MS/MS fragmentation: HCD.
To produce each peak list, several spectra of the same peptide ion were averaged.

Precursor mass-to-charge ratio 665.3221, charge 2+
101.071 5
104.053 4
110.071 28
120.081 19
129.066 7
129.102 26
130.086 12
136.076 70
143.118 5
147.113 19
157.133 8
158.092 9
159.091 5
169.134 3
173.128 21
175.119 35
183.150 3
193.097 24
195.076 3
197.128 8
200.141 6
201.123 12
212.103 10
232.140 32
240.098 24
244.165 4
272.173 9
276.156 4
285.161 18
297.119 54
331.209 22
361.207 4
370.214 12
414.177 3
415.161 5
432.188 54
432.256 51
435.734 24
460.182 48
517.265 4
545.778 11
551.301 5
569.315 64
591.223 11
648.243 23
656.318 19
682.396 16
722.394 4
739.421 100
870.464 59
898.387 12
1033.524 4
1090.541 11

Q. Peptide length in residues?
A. The peptide has 12 residues.

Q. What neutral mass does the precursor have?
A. Applying (m/z − 1.00728) × 2 yields 1328.630 Da.

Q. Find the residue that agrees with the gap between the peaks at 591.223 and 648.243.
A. The difference is 57.020, which corresponds to glycine (G), residue mass 57.021.

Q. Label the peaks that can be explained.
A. y1+ +R at 175.119, y2+ +G at 232.140, y3+ +V at 331.209, y4+ +T at 432.256, y5+ +H at 569.315, y6+ +L at 682.396, y7+ +G at 739.421, y7++ at 370.214, y8+ +M at 870.464, y8++ at 435.734, y9+ +Y at 1033.524, y9++ at 517.265, y10+ +G at 1090.541, y10++ at 545.778, b2+ +E[Glu->pyro-Glu]Q at 240.098, b3+ +G at 297.119, b4+ +Y at 460.182, b5+ +M at 591.223, b6+ +G at 648.243, b8+ +LH at 898.387, y1-NH3+ at 158.092, y5-H2O+ at 551.301, y7-NH3+ at 722.394, y7-H2O++ at 361.207, a2+ at 212.103, a4+ at 432.188, precursor-H2O++ at 656.318, internal-TV-CO at 173.128, internal-TV at 201.123, Q immonium at 101.071, M immonium at 104.053, H immonium at 110.071, Y immonium at 136.076

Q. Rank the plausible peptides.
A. E[Glu->pyro-Glu]QGYMGLHTVGR (high)